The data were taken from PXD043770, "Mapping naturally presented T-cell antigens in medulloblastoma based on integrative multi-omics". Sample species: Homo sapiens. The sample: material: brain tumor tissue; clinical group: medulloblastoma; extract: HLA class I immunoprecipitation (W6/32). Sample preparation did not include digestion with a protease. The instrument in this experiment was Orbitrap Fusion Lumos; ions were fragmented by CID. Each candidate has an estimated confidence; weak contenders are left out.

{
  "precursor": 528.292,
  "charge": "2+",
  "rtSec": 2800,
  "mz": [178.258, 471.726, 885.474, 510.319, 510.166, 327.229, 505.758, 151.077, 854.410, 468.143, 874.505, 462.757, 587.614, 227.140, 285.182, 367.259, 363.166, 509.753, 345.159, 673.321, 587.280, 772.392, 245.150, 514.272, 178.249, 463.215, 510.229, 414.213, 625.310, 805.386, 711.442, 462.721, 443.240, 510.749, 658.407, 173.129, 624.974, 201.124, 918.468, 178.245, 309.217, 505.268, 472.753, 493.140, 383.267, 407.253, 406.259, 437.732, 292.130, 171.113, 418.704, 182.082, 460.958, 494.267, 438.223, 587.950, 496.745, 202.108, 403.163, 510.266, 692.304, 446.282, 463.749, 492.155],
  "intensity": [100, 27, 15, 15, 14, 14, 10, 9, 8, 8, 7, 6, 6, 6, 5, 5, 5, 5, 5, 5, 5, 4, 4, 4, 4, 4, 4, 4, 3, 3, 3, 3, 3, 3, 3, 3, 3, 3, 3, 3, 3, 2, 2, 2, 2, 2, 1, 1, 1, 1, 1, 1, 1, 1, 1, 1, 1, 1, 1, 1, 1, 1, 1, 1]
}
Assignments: 182.082 y1 +Y; 673.321 y5; 772.392 y6 +V; 885.474 y7 +L; 443.240 y7²⁺; 171.113 b2 +AV; 383.267 b4 +LV; 711.442 b7 +KAE; 874.505 b8 +Y
Putative peptide: AVLVKAEYY
Confidence: strong, 90%
Modified residues: none
Monoisotopic mass: 1054.5699 Da
Intensity explained: 11%
Cleavages seen: 5 of 8
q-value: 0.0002
Protein's organism: Homo sapiens
Measured neutral mass: 1054.569 Da
Order not fixed by the main ion series: A1-V2, K5-E7